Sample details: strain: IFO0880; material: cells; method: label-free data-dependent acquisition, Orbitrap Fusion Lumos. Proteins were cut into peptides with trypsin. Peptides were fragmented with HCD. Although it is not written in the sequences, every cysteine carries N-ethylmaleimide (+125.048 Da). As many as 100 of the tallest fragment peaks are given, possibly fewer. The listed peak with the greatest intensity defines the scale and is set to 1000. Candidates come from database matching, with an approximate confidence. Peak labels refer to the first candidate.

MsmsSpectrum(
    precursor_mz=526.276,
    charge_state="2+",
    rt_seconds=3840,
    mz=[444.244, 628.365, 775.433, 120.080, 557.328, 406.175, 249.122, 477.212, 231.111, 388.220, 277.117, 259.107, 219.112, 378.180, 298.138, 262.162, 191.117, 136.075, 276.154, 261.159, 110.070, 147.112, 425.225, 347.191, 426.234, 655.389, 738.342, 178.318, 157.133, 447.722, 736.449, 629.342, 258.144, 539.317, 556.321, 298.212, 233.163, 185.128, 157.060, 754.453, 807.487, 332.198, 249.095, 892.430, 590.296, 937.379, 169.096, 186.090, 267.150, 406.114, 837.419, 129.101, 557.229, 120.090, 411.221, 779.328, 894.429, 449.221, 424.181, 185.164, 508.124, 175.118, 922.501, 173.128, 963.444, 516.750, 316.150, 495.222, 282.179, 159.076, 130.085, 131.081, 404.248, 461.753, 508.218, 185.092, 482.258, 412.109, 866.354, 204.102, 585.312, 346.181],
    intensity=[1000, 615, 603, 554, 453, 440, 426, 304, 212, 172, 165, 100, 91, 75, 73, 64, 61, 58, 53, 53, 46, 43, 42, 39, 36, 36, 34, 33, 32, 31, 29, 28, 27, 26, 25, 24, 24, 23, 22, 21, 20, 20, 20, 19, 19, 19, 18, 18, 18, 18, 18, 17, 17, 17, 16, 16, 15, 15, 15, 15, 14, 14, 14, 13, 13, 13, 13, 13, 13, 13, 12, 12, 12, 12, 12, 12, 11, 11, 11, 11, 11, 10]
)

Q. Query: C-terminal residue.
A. The residue is lysine (K).

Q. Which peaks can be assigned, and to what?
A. 147.112 (y_1) | 276.154 (y_2) | 347.191 (y_3) | 444.244 (y_4) | 557.328 (y_5) | 628.365 (y_6) | 775.433 (y_7) | 388.220 (y_7(2+)) | 922.501 (y_8) | 461.753 (y_8(2+)) | 277.117 (b_2) | 424.181 (b_3) | 495.222 (b_4) | 129.101 (y_1-H2O) | 130.085 (y_1-NH3) | 258.144 (y_2-H2O) | 426.234 (y_4-H2O) | 539.317 (y_5-H2O) | 259.107 (b_2-H2O) | 406.175 (b_3-H2O) | 477.212 (b_4-H2O) | 590.296 (b_5-H2O) | 249.122 (a_2) | 169.096 (int(PA)) | 191.117 (int(FA-CO)) | 219.112 (int(FA)) | 282.179 (int(ALP)) | 298.138 (int(PAE)) | 332.198 (int(FAL)) | 411.221 (int(LPAE)) | 120.080 (immonium F)

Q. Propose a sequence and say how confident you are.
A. EFFALPAEK, secure
Likely interfering peptide: AILVVGLNPR [z=2] - 175.118 (y_1) | 185.128 (b_2) | 298.212 (b_3) | 556.321 (y_5) | 655.389 (y_6) | 754.453 (y_7)